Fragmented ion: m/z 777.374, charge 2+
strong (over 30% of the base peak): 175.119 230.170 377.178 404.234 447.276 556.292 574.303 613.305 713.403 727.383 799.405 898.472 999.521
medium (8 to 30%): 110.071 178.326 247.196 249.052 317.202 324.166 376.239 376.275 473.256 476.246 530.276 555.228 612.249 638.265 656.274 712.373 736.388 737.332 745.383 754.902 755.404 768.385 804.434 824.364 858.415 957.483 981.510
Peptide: (+229.16)-SSC(+47.98)TVSVHVSDR
Chance of being right: 90%
Mods: a TMT 6/10/11-plex tag on the N-terminus and trioxidation on C3 | Chemical formula: C58[13C]4H105N18[15N]O25S | Cleavages seen: 10 of 11 | Protein: Titin (Ttn, A2ASS6) | Residues: 7614-7625 | Organism: Mus musculus | Observed mass: 1552.733 Da
Matched peaks: [(110.07, "imm H"), (175.12, "y1"), (230.17, "cleaved tag"), (317.20, "b1"), (324.17, "internal SVH"), (376.24, "a2"), (377.18, "y3"), (404.23, "b2"), (476.25, "y4"), (555.23, "b3"), (613.31, "y5"), (638.27, "b4-H2O"), (656.27, "b4"), (712.37, "y6"), (737.33, "b5-H2O"), (799.41, "y7"), (824.36, "b6-H2O"), (898.47, "y8"), (981.51, "y9-H2O"), (999.52, "y9")]

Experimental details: Sample from Mus musculus. Recorded for this sample: strain: C57BL/6J; material: quadriceps muscle; extract: TiO2 phosphopeptide enrichment (acetyl-lysine flow-through); sex: female; mixed groups: young, aged, aged + Corylin, pooled reference. Cleaved with trypsin. What were the spectra measured on? Orbitrap Fusion Lumos.